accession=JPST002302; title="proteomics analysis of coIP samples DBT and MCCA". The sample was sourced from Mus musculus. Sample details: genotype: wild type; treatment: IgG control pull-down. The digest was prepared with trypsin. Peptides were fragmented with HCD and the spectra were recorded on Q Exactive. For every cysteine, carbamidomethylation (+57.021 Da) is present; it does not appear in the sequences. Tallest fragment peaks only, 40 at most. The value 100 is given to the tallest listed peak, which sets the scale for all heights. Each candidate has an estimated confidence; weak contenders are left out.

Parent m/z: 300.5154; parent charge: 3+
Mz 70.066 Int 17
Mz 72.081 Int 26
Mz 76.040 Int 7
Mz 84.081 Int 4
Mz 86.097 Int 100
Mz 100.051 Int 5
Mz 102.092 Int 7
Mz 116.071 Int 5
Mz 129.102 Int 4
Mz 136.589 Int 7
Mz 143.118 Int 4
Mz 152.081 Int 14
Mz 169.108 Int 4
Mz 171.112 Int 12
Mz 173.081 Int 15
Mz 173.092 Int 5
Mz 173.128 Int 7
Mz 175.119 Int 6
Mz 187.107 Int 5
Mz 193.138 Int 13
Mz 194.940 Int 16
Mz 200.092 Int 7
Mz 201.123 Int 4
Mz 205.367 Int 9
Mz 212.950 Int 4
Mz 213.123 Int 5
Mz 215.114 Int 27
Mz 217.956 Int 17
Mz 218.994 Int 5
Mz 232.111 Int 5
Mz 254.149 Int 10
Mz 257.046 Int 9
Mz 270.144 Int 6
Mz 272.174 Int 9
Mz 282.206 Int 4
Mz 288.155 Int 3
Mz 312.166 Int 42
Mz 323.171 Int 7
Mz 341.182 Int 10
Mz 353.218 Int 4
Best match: GTVLLSGPR
How sure: 65%
Neutral mass: 898.524 Da
Annotation: immonium P 70.066, immonium V 72.081, immonium L/I 86.097, y2^2+ 136.589, internal TV-CO 173.128, y1 175.119, internal TV 201.123, y2 272.174, y3-NH3 312.166, b4-H2O 353.218